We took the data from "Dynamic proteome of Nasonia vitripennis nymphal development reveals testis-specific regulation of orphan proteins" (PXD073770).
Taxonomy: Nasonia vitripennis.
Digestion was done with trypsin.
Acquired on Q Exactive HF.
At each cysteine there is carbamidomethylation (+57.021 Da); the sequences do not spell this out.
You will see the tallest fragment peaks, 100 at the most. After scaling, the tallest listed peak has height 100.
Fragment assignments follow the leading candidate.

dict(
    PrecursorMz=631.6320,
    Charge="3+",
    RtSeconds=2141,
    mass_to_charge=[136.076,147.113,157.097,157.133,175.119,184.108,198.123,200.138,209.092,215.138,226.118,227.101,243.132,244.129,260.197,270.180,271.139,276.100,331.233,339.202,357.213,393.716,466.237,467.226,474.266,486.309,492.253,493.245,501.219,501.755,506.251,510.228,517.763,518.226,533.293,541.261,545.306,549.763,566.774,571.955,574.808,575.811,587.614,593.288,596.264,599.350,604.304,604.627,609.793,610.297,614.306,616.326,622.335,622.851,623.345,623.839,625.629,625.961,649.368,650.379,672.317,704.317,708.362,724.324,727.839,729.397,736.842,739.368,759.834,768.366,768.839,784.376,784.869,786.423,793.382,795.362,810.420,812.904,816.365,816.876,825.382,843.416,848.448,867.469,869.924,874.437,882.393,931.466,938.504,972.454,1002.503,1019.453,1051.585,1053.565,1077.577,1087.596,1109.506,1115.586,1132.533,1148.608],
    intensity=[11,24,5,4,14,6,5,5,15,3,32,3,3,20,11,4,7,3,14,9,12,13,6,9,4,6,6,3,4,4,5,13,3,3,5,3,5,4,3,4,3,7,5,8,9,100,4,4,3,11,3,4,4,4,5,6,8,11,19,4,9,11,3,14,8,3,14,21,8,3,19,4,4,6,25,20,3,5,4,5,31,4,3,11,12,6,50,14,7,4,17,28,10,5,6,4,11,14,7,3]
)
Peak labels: 136.08 -> immonium Y, 175.12 -> y1, 226.12 -> b2-H2O, 227.10 -> b2-NH3, 244.13 -> b2, 339.20 -> b3-H2O, 357.21 -> b3, 466.24 -> int(QLHS), 467.23 -> y3, 501.22 -> y8-H2O++, 506.25 -> b8++, 510.23 -> y8++, 518.23 -> int(LEM[Oxidation]Q), 549.76 -> b9++, 566.77 -> y9++, 593.29 -> y14+++, 596.26 -> y4, 610.30 -> prec-CH4SO+++, 625.63 -> prec-H2O+++, 625.96 -> prec-NH3+++, 672.32 -> y11-CH4SO++, 704.32 -> y11++, 724.32 -> y5, 736.84 -> y12-CH4SO++, 759.83 -> y12-H2O++, 768.84 -> y12++, 793.38 -> y13-CH4SO++, 795.36 -> y6, 816.37 -> y13-H2O++, 816.88 -> y13-NH3++, 825.38 -> y13++, 874.44 -> b7, 882.39 -> y7, 1019.45 -> y8, 1132.53 -> y9
Assignment: DKLEM[Oxidation]QLHSAQEYER (near certain)
Molecular formula: C79H125N23O29S
Precursor mass error: +0.4 ppm
Intensity explained: 46%
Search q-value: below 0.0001
Observed mass: 1891.874 Da
Residues whose order the peaks leave open: M5-Q6, Y13-E14